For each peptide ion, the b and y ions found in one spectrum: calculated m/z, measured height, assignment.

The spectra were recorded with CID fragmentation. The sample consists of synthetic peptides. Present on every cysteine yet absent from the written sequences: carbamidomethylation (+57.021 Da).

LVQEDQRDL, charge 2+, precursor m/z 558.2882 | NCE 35
213.160 150 = b2+
247.129 40 = y2+
323.661 10 = y5++
341.218 120 = b3+
403.230 120 = y3+
435.227 60 = b7++
452.212 999 = y7++
470.261 80 = b4+
492.741 320 = b8++
501.746 110 = y8++
531.289 200 = y4+
585.288 80 = b5+
646.315 210 = y5+
713.346 40 = b6+
775.358 370 = y6+
869.448 70 = b7+
903.417 519 = y7+
984.474 20 = b8+
1002.485 20 = y8+

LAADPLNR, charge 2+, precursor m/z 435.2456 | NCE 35
175.119 30 = y1+
185.128 450 = b2+
250.153 70 = y4++
256.166 100 = b3+
289.162 20 = y2+
343.185 50 = y6++
371.193 400 = b4+
378.704 40 = y7++
402.246 20 = y3+
499.299 629 = y4+
581.329 10 = b6+
614.326 240 = y5+
685.363 999 = y6+
695.372 20 = b7+
756.400 100 = y7+

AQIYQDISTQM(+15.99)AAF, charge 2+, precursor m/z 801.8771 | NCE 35
313.187 32 = b3+
455.196 107 = y4+
476.250 32 = b4+
583.254 376 = y5+
604.309 97 = b5+
684.302 269 = y6+
719.336 333 = b6+
771.334 999 = y7+
832.420 827 = b7+
884.418 54 = y8+
919.452 107 = b8+
999.445 129 = y9+
1020.500 64 = b9+
1127.504 75 = y10+
1148.558 129 = b10+
1290.567 75 = y11+
1295.594 21 = b11+
1366.631 54 = b12+

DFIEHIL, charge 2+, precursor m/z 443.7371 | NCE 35
132.102 30 = y1+
245.186 40 = y2+
263.103 519 = b2+
312.689 40 = y5++
376.187 200 = b3+
378.190 60 = b6++
382.245 60 = y3+
386.224 60 = y6++
505.229 20 = b4+
511.287 490 = y4+
624.372 999 = y5+
642.288 30 = b5+
755.372 120 = b6+

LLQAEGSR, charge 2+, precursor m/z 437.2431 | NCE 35
175.119 20 = y1+
227.175 300 = b2+
262.151 30 = y2+
319.172 200 = y3+
324.159 410 = y6++
355.234 200 = b3+
380.701 110 = y7++
426.271 120 = b4+
448.215 150 = y4+
519.252 509 = y5+
555.314 100 = b5+
612.335 20 = b6+
647.311 999 = y6+
699.367 20 = b7+
760.395 30 = y7+

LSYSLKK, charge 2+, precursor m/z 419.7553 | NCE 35
147.113 60 = y1+
201.123 270 = b2+
275.208 30 = y2+
319.697 150 = y5++
346.703 10 = b6++
363.213 180 = y6++
364.187 10 = b3+
388.292 60 = y3+
451.219 20 = b4+
475.324 240 = y4+
564.303 50 = b5+
638.387 999 = y5+
692.398 30 = b6+
725.419 500 = y6+

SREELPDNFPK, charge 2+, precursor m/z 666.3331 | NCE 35
244.140 370 = b2+
359.182 10 = y6++
373.183 30 = b3+
391.234 70 = y3+
471.220 20 = b8++
502.226 190 = b4+
505.277 619 = y4+
544.754 90 = b9++
593.280 10 = b10++
615.310 360 = b5+
620.304 20 = y5+
712.362 20 = b6+
717.357 260 = y6+
827.389 999 = b7+
830.441 130 = y7+
941.432 250 = b8+
959.483 30 = y8+
1088.501 839 = b9+

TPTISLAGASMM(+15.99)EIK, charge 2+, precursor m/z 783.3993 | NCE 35
260.197 20 = y2+
300.155 30 = b3+
389.239 20 = y3+
413.239 100 = b4+
477.225 10 = y9++
500.271 70 = b5+
536.275 90 = y4+
577.283 110 = y11++
613.356 120 = b6+
633.825 20 = y12++
667.315 200 = y5+
684.393 300 = b7+
732.875 70 = y14++
741.414 70 = b8+
754.347 390 = y6+
812.451 90 = b9+
825.384 170 = y7+
882.406 999 = y8+
899.483 30 = b10+
953.443 649 = y9+
1030.524 30 = b11+
1066.527 220 = y10+
1153.559 529 = y11+
1177.559 30 = b12+
1266.643 70 = y12+
1306.602 40 = b13+
1367.691 30 = y13+
1419.686 120 = b14+

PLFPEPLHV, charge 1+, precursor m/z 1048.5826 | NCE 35
358.213 30 = b3+
368.229 10 = y3+
455.265 30 = b4+
465.282 579 = y4+
584.308 180 = b5+
594.325 20 = y5+
681.361 30 = b6+
691.377 999 = y6+
794.445 300 = b7+
838.446 410 = y7+
931.504 829 = b8+
951.530 40 = y8+

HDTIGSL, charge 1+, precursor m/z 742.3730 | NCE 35
253.093 240 = b2+
276.155 30 = y3+
354.141 200 = b3+
389.239 20 = y4+
467.225 280 = b4+
490.287 130 = y5+
524.246 260 = b5+
605.314 40 = y6+
611.278 999 = b6+

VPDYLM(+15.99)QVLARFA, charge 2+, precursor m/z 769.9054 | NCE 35
312.155 24 = b3+
393.224 292 = y3+
402.740 24 = y7++
464.262 292 = y4+
475.219 49 = b4+
476.258 24 = y8++
532.800 24 = y9++
577.346 317 = y5+
588.303 73 = b5+
614.331 49 = y10++
651.847 463 = b11++
671.845 49 = y11++
676.414 317 = y6+
720.371 414 = y12++
725.382 999 = b12++
735.338 73 = b6+
804.473 171 = y7+
863.397 122 = b7+
951.508 195 = y8+
962.465 122 = b8+
1064.592 122 = y9+
1075.549 122 = b9+
1146.586 219 = b10+
1227.655 97 = y10+
1302.688 49 = b11+
1342.682 73 = y11+

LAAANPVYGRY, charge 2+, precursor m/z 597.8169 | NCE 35
182.081 170 = y1+
185.128 60 = b2+
256.166 120 = b3+
327.203 130 = b4+
329.171 20 = y5++
338.182 60 = y2+
377.698 40 = y6++
395.204 270 = y3+
434.719 180 = y7++
441.246 340 = b5+
470.238 60 = y8++
505.756 190 = y9++
507.280 999 = b10++
538.298 70 = b6+
541.275 100 = y10++
558.267 200 = y4+
637.367 60 = b7+
657.336 40 = y5+
754.388 949 = y6+
800.430 100 = b8+
857.452 30 = b9+
868.431 370 = y7+
939.468 110 = y8+
1010.505 120 = y9+
1013.553 230 = b10+
1081.542 10 = y10+